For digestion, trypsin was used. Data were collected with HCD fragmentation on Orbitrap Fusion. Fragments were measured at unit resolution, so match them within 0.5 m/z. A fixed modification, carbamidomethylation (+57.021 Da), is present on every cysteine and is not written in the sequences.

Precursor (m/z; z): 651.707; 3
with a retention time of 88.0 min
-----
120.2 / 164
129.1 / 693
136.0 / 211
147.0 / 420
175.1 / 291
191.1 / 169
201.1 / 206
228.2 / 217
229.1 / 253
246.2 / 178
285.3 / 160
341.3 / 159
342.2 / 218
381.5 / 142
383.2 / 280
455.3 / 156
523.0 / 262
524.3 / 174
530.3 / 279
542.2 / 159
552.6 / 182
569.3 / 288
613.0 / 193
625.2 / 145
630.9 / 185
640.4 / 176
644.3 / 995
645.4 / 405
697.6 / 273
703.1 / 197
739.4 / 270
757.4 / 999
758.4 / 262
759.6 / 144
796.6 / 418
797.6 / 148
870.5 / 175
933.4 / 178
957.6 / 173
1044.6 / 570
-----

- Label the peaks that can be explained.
  175.1 = y1, 246.2 = y2, 383.2 = y3, 530.3 = y4, 644.3 = y5, 757.4 = y6, 870.5 = y7, 957.6 = y8, 1044.6 = y9, 523.0 = y9 2+, 228.2 = b2, 342.2 = b3, 569.3 = b5, 285.3 = b5 2+, 796.6 = b7, 455.3 = b8 2+, 542.2 = b10 2+, 739.4 = y6-H2O, 229.1 = y2-NH3 or b4 2+, 120.2 = imm F, 645.4 = y5 13C, 758.4 = y6 13C, 797.6 = b7 13C

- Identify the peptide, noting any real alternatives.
  1. VKNNLQVISSLINFHAR (confidence 99%)

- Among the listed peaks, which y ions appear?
  y1, y2, y3, y4, y5, y6, y7, y8 and y9.

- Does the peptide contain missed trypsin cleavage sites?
  1 in total, after K2.

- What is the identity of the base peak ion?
  What appears at m/z 757.4 is y6, namely the last 6 residues (INFHAR), charge 1+.